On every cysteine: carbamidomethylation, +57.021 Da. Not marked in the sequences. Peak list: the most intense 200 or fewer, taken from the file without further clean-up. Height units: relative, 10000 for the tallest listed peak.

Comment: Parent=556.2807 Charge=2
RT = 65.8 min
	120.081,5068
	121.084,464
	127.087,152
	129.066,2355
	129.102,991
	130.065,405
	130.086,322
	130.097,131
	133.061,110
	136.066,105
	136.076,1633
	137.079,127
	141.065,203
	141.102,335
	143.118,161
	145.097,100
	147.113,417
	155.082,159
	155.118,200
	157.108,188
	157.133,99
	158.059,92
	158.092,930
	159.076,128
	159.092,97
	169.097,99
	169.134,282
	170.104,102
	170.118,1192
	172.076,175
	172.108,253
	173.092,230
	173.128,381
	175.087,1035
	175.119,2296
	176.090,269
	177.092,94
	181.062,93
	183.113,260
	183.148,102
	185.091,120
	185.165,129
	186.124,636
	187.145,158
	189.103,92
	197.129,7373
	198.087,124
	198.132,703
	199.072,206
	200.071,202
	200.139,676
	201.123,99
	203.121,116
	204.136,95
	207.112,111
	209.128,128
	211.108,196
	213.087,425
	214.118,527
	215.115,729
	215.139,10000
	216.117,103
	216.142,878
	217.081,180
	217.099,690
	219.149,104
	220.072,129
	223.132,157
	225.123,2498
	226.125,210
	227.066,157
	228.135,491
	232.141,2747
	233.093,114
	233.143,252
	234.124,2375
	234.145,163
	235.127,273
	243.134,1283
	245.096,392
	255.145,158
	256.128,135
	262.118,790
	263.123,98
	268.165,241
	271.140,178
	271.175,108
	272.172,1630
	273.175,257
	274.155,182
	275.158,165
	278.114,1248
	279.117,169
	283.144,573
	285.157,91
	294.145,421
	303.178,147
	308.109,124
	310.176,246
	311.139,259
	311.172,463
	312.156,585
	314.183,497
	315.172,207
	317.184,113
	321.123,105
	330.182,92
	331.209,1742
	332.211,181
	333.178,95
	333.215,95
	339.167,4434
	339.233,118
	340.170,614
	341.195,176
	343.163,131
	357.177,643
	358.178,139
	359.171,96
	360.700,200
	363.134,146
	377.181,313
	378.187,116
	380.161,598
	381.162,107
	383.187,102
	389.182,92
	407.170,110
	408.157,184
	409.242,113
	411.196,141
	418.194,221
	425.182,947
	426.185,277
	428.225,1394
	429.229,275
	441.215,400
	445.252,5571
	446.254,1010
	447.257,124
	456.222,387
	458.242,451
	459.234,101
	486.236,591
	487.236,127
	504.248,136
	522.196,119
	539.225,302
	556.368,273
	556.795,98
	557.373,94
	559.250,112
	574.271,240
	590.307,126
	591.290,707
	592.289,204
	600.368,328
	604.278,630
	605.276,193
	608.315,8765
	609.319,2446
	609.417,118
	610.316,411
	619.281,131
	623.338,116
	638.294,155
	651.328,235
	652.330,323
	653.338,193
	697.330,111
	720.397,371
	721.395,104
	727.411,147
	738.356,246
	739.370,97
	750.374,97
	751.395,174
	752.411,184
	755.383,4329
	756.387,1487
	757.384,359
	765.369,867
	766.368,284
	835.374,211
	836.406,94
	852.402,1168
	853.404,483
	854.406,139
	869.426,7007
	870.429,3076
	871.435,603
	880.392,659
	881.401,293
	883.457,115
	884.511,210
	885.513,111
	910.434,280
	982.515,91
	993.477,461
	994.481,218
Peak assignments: 175.119 = y1, 232.141 = y2, 331.209 = y3, 445.252 = y4, 223.132 = y4++, 608.315 = y5, 755.383 = y6, 869.426 = y7, 243.134 = b2, 357.177 = b3, 504.248 = b4, 157.108 = y1-H2O, 158.092 = y1-NH3, 215.115 = y2-NH3, 314.183 = y3-NH3, 428.225 = y4-NH3, 591.290 = y5-NH3, 738.356 = y6-NH3, 852.402 = y7-NH3, 225.123 = b2-H2O, 339.167 = b3-H2O, 486.236 = b4-H2O, 215.139 = a2, 186.124 = int(VN-CO), 214.118 = int(VN), 234.124 = int(NF-CO), 262.118 = int(NF), 271.140 = int(NVG), 278.114 = int(YN), 283.144 = int(FY-CO), 311.139 = int(FY), 377.181 = int(YNV), 425.182 = int(NFY), 539.225 = int(NFYN), 120.081 = immonium F, 136.076 = immonium Y, 121.084 = immonium F iso1, 137.079 = immonium Y iso1, 216.117 = y2-NH3 iso1, 216.142 = a2 iso1, 226.125 = b2-H2O iso1, 233.143 = y2 iso1, 235.127 = int(NF-CO) iso1, 263.123 = int(NF) iso1, 279.117 = int(YN) iso1, 332.211 = y3 iso1, 340.170 = b3-H2O iso1, 358.178 = b3 iso1, 378.187 = int(YNV) iso1, 426.185 = int(NFY) iso1, 429.229 = y4-NH3 iso1, 446.254 = y4 iso1, 447.257 = y4 iso2, 487.236 = b4-H2O iso1, 592.289 = y5-NH3 iso1, 609.319 = y5 iso1, 610.316 = y5 iso2, 756.387 = y6 iso1, 757.384 = y6 iso2, 853.404 = y7-NH3 iso1, 854.406 = y7-NH3 iso2, 870.429 = y7 iso1, 871.435 = y7 iso2
First choice: E(+14.02)VNFYNVGR 90%
Elemental formula: C50H74N14O15
Theoretical neutral mass: 1110.5458 Da
Precursor mass error: +0.9 ppm
Share of listed intensity explained: 67%
Backbone bonds with an ion: 7 of 8
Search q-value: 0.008
Observed mass: 1110.547 Da

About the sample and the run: Protease for the digest: trypsin. MS2 spectra: HCD, acquired on Q Exactive.